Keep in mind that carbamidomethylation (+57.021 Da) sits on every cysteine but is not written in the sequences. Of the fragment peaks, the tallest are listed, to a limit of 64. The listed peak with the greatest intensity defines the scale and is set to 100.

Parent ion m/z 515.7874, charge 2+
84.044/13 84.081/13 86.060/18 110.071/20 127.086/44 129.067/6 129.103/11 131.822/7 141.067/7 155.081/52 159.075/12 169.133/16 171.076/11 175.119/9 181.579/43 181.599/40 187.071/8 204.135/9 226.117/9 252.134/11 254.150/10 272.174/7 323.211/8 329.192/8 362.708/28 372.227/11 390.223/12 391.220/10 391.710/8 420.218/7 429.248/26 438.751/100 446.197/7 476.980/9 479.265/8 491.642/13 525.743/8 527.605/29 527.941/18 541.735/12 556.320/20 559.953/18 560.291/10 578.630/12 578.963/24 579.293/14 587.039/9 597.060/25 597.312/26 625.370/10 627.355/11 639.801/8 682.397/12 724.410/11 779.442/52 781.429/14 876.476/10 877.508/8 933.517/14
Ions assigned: 84.081 imm. K-NH3 | 127.086 a2+ | 129.103 y1-H2O+ | 155.081 b2+ | 204.135 y2+ | 226.117 GPA internal | 252.134 b3+ | 254.150 GPV internal | 372.227 y4+ | 390.223 y9++ | 429.248 y5+ | 438.751 y10++ | 479.265 PVGPAG internal | 625.370 y7+ | 682.397 y8+ | 779.442 y9+ | 876.476 y10+ | 933.517 y11+
Putative peptide: PGPPGPVGPAGK
Posterior probability: 99%
Formula: C47H75N13O13
Calculated monoisotopic mass: 1029.5607 Da
Explained intensity: 41%
Backbone bonds with an ion: 8 of 11
Protein: Collagen alpha-1(III) chain (COL3A1, P02461)
Protein positions: 1049-1060
Taxon: Homo sapiens

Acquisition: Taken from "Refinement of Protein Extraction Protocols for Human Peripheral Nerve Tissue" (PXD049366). Sampled organism(s): Homo sapiens. Sample details: material: sural nerve tissue, fresh frozen; extract: 8 M urea, Bioruptor sonication. The proteins underwent trypsin digestion. Acquisition details: instrument Orbitrap Eclipse, fragmentation HCD.